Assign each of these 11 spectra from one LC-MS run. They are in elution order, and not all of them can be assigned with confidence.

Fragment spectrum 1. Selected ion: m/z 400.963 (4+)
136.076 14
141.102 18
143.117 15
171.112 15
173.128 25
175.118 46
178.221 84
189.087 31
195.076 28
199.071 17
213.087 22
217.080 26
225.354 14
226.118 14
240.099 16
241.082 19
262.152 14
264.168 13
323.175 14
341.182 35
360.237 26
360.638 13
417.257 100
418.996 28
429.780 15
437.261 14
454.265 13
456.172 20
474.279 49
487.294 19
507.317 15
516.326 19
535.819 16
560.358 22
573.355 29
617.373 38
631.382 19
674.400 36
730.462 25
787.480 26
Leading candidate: QESEPDKLTVGK(+114.04)R (confident, 99%)
Calculated mass: 1599.8216 Da
Intensity explained: 38%
Source protein: Zinc finger MYM-type protein 4 (ZMYM4, Q5VZL5)
Precursor neutral mass: 1599.823 Da
Assigned peaks:
136.076 14 unknown
141.102 18 unknown
143.117 15 unknown
171.112 15 unknown
173.128 25 unknown
175.118 46 y1
178.221 84 unknown
189.087 31 unknown
195.076 28 unknown
199.071 17 unknown
213.087 22 unknown
217.080 26 unknown
225.354 14 unknown
226.118 14 unknown
240.099 16 b2-H2O
241.082 19 b2-NH3
262.152 14 unknown
264.168 13 unknown
323.175 14 unknown
341.182 35 internal PDK
360.237 26 unknown
360.638 13 unknown
417.257 100 y2
418.996 28 unknown
429.780 15 unknown
437.261 14 unknown
454.265 13 internal PDKL
456.172 20 b4-H2O
474.279 49 y3
487.294 19 unknown
507.317 15 unknown
516.326 19 unknown
535.819 16 unknown
560.358 22 unknown
573.355 29 y4
617.373 38 unknown
631.382 19 unknown
674.400 36 y5
730.462 25 unknown
787.480 26 y6

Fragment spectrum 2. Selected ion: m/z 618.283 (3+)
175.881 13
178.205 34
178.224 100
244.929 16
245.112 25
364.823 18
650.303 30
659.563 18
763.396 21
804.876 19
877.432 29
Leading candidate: SK(+114.04)GESNQMNLDTASEK (tentative, 60%)
Precursor neutral mass: 1851.827 Da
Assigned peaks:
175.881 13 unknown
178.205 34 unknown
178.224 100 unknown
244.929 16 unknown
245.112 25 unknown
364.823 18 unknown
650.303 30 y6
659.563 18 unknown
763.396 21 y7
804.876 19 unknown
877.432 29 y8

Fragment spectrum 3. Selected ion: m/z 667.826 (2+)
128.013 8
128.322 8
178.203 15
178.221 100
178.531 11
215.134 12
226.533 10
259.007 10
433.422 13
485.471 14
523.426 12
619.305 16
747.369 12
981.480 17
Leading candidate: (-17.03)-QK(+114.04)SFQTGTNAR (fairly confident, 90%)
Calculated mass: 1333.6375 Da
Intensity explained: 17%
Source protein: Protein transport protein Sec24A (SEC24A, O95486)
Precursor neutral mass: 1333.637 Da
Assigned peaks:
128.013 8 unknown
128.322 8 unknown
178.203 15 unknown
178.221 100 unknown
178.531 11 unknown
215.134 12 unknown
226.533 10 unknown
259.007 10 unknown
433.422 13 unknown
485.471 14 unknown
523.426 12 unknown
619.305 16 y6
747.369 12 y7
981.480 17 y9

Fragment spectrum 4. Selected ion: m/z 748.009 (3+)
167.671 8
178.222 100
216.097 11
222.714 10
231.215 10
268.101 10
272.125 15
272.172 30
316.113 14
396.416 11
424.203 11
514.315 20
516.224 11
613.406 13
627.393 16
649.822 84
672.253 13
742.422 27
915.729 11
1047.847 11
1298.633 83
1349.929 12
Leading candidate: GDVEEDEAVPDSEQDIK(+114.04)PR (fairly confident, 90%)
Calculated mass: 2241.0033 Da
Intensity explained: 57%
Source protein: Transportin-2 (TNPO2, O14787)
Precursor neutral mass: 2241.005 Da
Assigned peaks:
167.671 8 unknown
178.222 100 unknown
216.097 11 unknown
222.714 10 unknown
231.215 10 unknown
268.101 10 unknown
272.125 15 b3
272.172 30 y2
316.113 14 internal DEA
396.416 11 unknown
424.203 11 unknown
514.315 20 y3
516.224 11 unknown
613.406 13 unknown
627.393 16 y4
649.822 84 y10(2+)
672.253 13 internal PDSEQD
742.422 27 y5
915.729 11 unknown
1047.847 11 unknown
1298.633 83 y10
1349.929 12 unknown

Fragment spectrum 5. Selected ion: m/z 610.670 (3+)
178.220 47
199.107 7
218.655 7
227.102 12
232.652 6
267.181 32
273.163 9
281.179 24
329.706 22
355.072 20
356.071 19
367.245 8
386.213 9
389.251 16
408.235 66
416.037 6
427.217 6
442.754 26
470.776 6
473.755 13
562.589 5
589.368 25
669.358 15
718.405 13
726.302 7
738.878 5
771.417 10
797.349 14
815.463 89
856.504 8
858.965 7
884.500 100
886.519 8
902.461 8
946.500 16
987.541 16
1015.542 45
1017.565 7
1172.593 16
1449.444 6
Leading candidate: LPRPPPPEMPESLK(+114.04)K (fairly confident, 85%); LPRPPPPEMPESLKK(+114.04) (doubtful, 15%)
These differ only in where the modification sits.
Calculated mass: 1828.9869 Da
Intensity explained: 71%
Source protein: Solute carrier family 25 member 3 (SLC25A3, Q00325)
Precursor neutral mass: 1828.988 Da
Assigned peaks (best match):
178.220 47 unknown
199.107 7 internal PE-CO
218.655 7 unknown
227.102 12 internal PE
232.652 6 b4(2+)
267.181 32 unknown
273.163 9 unknown
281.179 24 b5(2+)
329.706 22 b6(2+)
355.072 20 unknown
356.071 19 unknown
367.245 8 b3
386.213 9 unknown
389.251 16 y2
408.235 66 y6(2+)
416.037 6 unknown
427.217 6 internal PESL
442.754 26 b8(2+)
470.776 6 unknown
473.755 13 y7(2+)
562.589 5 unknown
589.368 25 y4
669.358 15 internal PESLK(+114.04)
718.405 13 y5
726.302 7 unknown
738.878 5 unknown
771.417 10 unknown
797.349 14 unknown
815.463 89 y6
856.504 8 a8
858.965 7 y14(2+)
884.500 100 b8
886.519 8 unknown
902.461 8 unknown
946.500 16 y7
987.541 16 a9
1015.542 45 b9
1017.565 7 unknown
1172.593 16 y9
1449.444 6 unknown

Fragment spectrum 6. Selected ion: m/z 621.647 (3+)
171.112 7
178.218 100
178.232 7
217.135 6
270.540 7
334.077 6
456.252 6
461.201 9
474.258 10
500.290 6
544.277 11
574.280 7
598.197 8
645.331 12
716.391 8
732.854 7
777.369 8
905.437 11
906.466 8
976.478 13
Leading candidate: TPFDLAK(+114.04)AQENSNSVK (fairly confident, 90%)
Calculated mass: 1861.9170 Da
Intensity explained: 30%
Source protein: Activating signal cointegrator 1 (TRIP4, Q15650)
Precursor neutral mass: 1861.919 Da
Assigned peaks:
171.112 7 a2
178.218 100 unknown
178.232 7 unknown
217.135 6 unknown
270.540 7 unknown
334.077 6 unknown
456.252 6 unknown
461.201 9 b4
474.258 10 unknown
500.290 6 unknown
544.277 11 internal PFDLA
574.280 7 b5
598.197 8 unknown
645.331 12 b6
716.391 8 unknown
732.854 7 unknown
777.369 8 y7
905.437 11 y8
906.466 8 unknown
976.478 13 y9

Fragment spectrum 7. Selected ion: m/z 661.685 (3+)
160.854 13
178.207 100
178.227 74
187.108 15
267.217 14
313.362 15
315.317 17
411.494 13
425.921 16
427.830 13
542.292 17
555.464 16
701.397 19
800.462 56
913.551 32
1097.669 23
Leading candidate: VDANEEVEALIVK(+114.04)SPQK (leaning, 75%); VDANEEVEALIVKSPQK(+114.04) (doubtful, 15%)
These differ only in where the modification sits.
Source protein: Multidrug resistance-associated protein 1 (ABCC1, P33527)
Precursor neutral mass: 1982.033 Da
Assigned peaks (best match):
160.854 13 unknown
178.207 100 unknown
178.227 74 unknown
187.108 15 a2
267.217 14 unknown
313.362 15 unknown
315.317 17 unknown
411.494 13 unknown
425.921 16 unknown
427.830 13 unknown
542.292 17 unknown
555.464 16 unknown
701.397 19 y5
800.462 56 y6
913.551 32 y7
1097.669 23 y9

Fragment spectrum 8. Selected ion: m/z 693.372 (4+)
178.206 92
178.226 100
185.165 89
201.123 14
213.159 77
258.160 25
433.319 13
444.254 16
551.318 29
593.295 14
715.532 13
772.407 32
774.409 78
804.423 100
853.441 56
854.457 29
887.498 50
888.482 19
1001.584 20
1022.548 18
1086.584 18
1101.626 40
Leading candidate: VIFPAAEDK(+114.04)DQDLITIIGKEDAVR (tentative, 60%)
Precursor neutral mass: 2769.459 Da
Assigned peaks:
178.206 92 unknown
178.226 100 unknown
185.165 89 a2
201.123 14 unknown
213.159 77 b2
258.160 25 unknown
433.319 13 unknown
444.254 16 y8(2+)
551.318 29 y10(2+)
593.295 14 unknown
715.532 13 unknown
772.407 32 unknown
774.409 78 y7
804.423 100 y21(3+)
853.441 56 y22(3+)
854.457 29 unknown
887.498 50 y8
888.482 19 unknown
1001.584 20 unknown
1022.548 18 unknown
1086.584 18 unknown
1101.626 40 y10

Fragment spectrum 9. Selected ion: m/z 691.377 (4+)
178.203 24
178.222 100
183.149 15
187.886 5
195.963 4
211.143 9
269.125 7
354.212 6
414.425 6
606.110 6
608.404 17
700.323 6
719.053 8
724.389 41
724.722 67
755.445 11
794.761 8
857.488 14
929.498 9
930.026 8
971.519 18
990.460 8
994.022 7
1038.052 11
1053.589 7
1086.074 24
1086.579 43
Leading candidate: NGPLPIPSEGSGFTK(+114.04)LHLVESLLSR (fairly confident, 90%)
Calculated mass: 2761.4763 Da
Intensity explained: 51%
Source protein: Proteasome adapter and scaffold protein ECM29 (ECPAS, Q5VYK3)
Precursor neutral mass: 2761.479 Da
Assigned peaks:
178.203 24 unknown
178.222 100 unknown
183.149 15 unknown
187.886 5 unknown
195.963 4 unknown
211.143 9 unknown
269.125 7 b3
354.212 6 unknown
414.425 6 unknown
606.110 6 unknown
608.404 17 unknown
700.323 6 unknown
719.053 8 unknown
724.389 41 y19(3+)
724.722 67 y19(3+) 13C
755.445 11 y12(2+)
794.761 8 unknown
857.488 14 y14(2+)
929.498 9 y16(2+)
930.026 8 unknown
971.519 18 b18-H2O(2+)
990.460 8 unknown
994.022 7 y17(2+)
1038.052 11 unknown
1053.589 7 y9
1086.074 24 y19(2+)
1086.579 43 y19(2+) 13C

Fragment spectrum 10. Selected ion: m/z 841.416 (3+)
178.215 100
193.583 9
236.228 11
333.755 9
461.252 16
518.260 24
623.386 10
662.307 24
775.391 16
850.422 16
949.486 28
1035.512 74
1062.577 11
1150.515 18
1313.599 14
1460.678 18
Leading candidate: AK(+114.04)AFGFNVLFYDPYLSDGVER (fairly confident, 90%)
Calculated mass: 2521.2278 Da
Intensity explained: 65%
Source protein: C-terminal-binding protein 1 (CTBP1, Q13363)
Precursor neutral mass: 2521.226 Da
Assigned peaks:
178.215 100 unknown
193.583 9 unknown
236.228 11 unknown
333.755 9 unknown
461.252 16 internal K(+114.04)AF
518.260 24 y9(2+)
623.386 10 unknown
662.307 24 y6
775.391 16 y7
850.422 16 b7
949.486 28 b8
1035.512 74 y9
1062.577 11 b9
1150.515 18 y10
1313.599 14 y11
1460.678 18 y12

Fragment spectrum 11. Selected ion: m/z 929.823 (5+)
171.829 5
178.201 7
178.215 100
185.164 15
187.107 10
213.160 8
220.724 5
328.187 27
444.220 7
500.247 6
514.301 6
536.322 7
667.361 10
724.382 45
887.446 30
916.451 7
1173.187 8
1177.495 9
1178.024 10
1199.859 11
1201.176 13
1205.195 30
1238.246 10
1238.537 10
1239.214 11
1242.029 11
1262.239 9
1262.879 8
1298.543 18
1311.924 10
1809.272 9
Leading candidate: VLDVSNSFAVPFDEDDKDDSVWFLDHDYLENMYGMFK(+114.04)K (tentative, 60%)
Precursor neutral mass: 4644.079 Da
Assigned peaks:
171.829 5 unknown
178.201 7 unknown
178.215 100 unknown
185.164 15 a2
187.107 10 unknown
213.160 8 b2
220.724 5 unknown
328.187 27 b3
444.220 7 unknown
500.247 6 unknown
514.301 6 unknown
536.322 7 y3
667.361 10 y4
724.382 45 y5
887.446 30 y6
916.451 7 b9-NH3
1173.187 8 unknown
1177.495 9 unknown
1178.024 10 unknown
1199.859 11 unknown
1201.176 13 unknown
1205.195 30 y28(3+)
1238.246 10 unknown
1238.537 10 unknown
1239.214 11 unknown
1242.029 11 unknown
1262.239 9 unknown
1262.879 8 unknown
1298.543 18 unknown
1311.924 10 unknown
1809.272 9 unknown

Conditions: Species of origin: Homo sapiens. Experimental condition: strain: HEK293T; material: cells; genotype: mysterin RING finger mutant (H4014N) overexpression; extract: K-ε-GG ubiquitin remnant peptide enrichment. The proteins underwent trypsin digestion. Fragment spectra were generated by HCD and measured on Orbitrap Fusion Lumos.